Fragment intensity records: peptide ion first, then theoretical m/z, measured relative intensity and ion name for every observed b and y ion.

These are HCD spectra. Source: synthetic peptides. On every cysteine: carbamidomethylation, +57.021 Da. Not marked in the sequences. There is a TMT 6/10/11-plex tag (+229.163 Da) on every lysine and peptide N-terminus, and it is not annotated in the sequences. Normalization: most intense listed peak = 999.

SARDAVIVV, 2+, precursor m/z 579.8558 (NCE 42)
118.086	80	y1
217.155	220	y2
317.202	40	b1
330.187	829	b4 2+
365.706	579	b5 2+
388.239	50	b2
415.240	999	b6 2+
471.782	809	b7 2+
521.316	230	b8 2+
544.340	30	b3
659.367	60	b4
730.405	160	b5
829.473	460	b6
842.509	30	y8
942.557	190	b7
1041.625	10	b8

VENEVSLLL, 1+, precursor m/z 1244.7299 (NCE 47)
245.186	10	y2
329.239	949	b1
458.281	999	b2
572.324	679	b3
701.367	480	b4
800.435	70	b5
887.467	20	b6

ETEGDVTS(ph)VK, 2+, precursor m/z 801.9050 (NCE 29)
359.213	360	b1
376.276	719	y1
460.260	160	b2
475.344	649	y2
589.303	300	b3
646.325	70	b4
761.352	999	b5
842.459	110	y5
860.420	300	b6
961.468	130	b7

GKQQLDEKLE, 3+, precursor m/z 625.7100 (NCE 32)
148.060	30	y1
322.728	60	b2 2+
386.758	120	b3 2+
450.787	290	b4 2+
507.329	220	b5 2+
564.843	999	b6 2+
618.402	230	y3
629.364	310	b7 2+
747.445	569	y4
794.969	100	y9 2+
862.472	280	y5
975.556	190	y6
1103.615	70	y7
1128.678	60	b6
1231.673	30	y8

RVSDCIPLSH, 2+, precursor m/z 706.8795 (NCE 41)
156.077	999	y1
243.109	440	y2
356.193	30	y3
386.271	90	b1
424.218	270	b5 2+
453.246	120	y4
480.760	100	b6 2+
529.287	100	b7 2+
687.399	709	b4
847.429	210	b5
960.513	140	b6
1057.566	40	b7
1170.650	40	b8
1257.682	40	b9

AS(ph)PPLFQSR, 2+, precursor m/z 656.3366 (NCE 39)
175.119	340	y1
262.151	100	y2
301.207	480	b1
374.211	10	y6 2+
390.210	60	y3
422.737	30	y7 2+
468.206	140	b2
537.278	70	y4
565.258	20	b3
650.362	10	y5
747.415	140	y6
775.395	40	b5
844.468	999	y7
922.464	10	b6

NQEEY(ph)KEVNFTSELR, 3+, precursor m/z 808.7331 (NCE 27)
175.119	260	y1
288.203	999	y2
344.213	120	b1
472.272	50	b2
504.278	70	y4
601.314	140	b3
665.826	80	b6 2+
730.357	400	b4
752.394	70	y6
779.881	320	b8 2+
836.903	200	b9 2+
847.921	130	y11 2+
866.437	120	y7
910.437	170	b10 2+
912.443	110	y12 2+
960.961	50	b11 2+
965.505	110	y8
976.964	80	y13 2+
1068.998	689	b13 2+
1094.548	90	y9
1125.540	200	b14 2+

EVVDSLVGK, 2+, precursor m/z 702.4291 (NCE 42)
359.213	999	b1
376.276	220	y1
433.297	619	y2
458.281	539	b2
532.366	280	y3
557.350	200	b3
645.450	90	y4
672.377	509	b4
732.482	250	y5
759.409	320	b5
847.509	120	y6
872.493	170	b6
946.577	70	y7
971.561	70	b7
1028.583	20	b8
1045.646	40	y8

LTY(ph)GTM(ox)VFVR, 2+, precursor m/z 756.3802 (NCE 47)
175.119	659	y1
274.187	110	y2
343.254	999	b1
421.256	120	y3
444.302	200	b2
520.324	100	y4
687.332	50	b3
744.353	40	b4
845.401	70	b5
992.436	10	b6

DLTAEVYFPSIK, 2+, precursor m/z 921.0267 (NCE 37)
345.197	440	b1
376.276	460	y1
458.281	230	b2
489.360	130	y2
559.329	290	b3
576.392	70	y3
630.366	250	b4
673.445	999	y4
759.409	789	b5
820.513	310	y5
858.477	569	b6
983.576	220	y6
1021.540	440	b7
1082.645	100	y7
1168.609	200	b8
1211.687	60	y8
1282.724	50	y9
1352.694	20	b10
1383.772	40	y10
1496.856	20	y11

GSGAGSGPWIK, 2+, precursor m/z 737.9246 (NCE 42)
287.192	260	b1
374.224	230	b2
376.276	999	y1
431.245	350	b3
489.360	350	y2
502.282	350	b4
559.304	320	b5
646.336	410	b6
703.357	699	b7
772.492	130	y4
800.410	70	b8
829.513	120	y5
973.567	60	y7
986.489	220	b9
1099.573	50	b10

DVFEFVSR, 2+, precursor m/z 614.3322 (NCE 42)
175.119	589	y1
262.151	150	y2
345.197	679	b1
361.219	70	y3
444.266	420	b2
508.288	300	y4
591.334	440	b3
637.330	80	y5
720.377	999	b4
784.399	110	y6
867.445	380	b5
883.467	360	y7
966.513	40	b6
1053.545	50	b7

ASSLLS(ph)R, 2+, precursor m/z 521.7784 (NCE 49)
175.119	220	y1
301.207	250	b1
388.239	380	b2
475.271	999	b3
588.355	300	b4
701.440	30	b5